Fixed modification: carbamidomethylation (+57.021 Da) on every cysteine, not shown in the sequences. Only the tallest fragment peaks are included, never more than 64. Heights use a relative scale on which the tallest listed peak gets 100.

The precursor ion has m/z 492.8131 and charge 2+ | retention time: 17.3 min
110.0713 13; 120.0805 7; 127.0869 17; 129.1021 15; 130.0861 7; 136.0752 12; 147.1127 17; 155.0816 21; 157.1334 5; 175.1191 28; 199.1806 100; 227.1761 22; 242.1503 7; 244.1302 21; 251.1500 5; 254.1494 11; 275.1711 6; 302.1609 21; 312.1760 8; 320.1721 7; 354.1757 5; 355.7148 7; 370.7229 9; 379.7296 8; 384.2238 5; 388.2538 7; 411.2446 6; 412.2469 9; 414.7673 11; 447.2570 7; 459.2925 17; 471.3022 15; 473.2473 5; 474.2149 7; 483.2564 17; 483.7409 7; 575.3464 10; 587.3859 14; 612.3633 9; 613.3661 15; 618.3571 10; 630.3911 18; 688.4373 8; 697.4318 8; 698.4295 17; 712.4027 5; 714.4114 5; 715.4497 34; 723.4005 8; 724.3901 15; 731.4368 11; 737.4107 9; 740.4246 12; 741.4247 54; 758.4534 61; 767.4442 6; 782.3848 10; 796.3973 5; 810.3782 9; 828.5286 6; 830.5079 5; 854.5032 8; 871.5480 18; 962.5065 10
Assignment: IIQK[Carbamyl]ALQK (confidence 0.90)
Modifications: carbamylation on K4 | Chemical formula: C44H81N13O12 | Calculated mass: 983.6128 Da | Precursor mass error: -1.1 ppm | Bond coverage: 7 of 7 | From protein: Calpain-2 catalytic subunit (CAPN2, P17655) | Protein positions: 227-234
Interpreted peaks: 129.1021 [y1-H2O], 130.0861 [y1-NH3], 147.1127 [y1], 199.1806 [a2], 227.1761 [b2], 242.1503 [internal IQ], 275.1711 [y2], 379.7296 [y6++], 388.2538 [y3], 411.2446 [b7-NH3++], 459.2925 [y4], 613.3661 [y5-NH3], 630.3911 [y5], 741.4247 [y6-NH3], 758.4534 [y6], 854.5032 [y7-NH3], 871.5480 [y7]

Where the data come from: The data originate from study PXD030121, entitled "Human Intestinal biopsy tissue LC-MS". This one is from Homo sapiens. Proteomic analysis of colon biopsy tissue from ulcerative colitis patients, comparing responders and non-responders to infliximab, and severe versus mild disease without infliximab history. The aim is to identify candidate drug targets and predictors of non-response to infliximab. Experimental condition: material: colon biopsy tissue; clinical group: severe ulcerative colitis; treatment: none (no infliximab history). The proteins underwent trypsin digestion. The measurements used Orbitrap Exploris 480 as the mass spectrometer and HCD for fragmentation.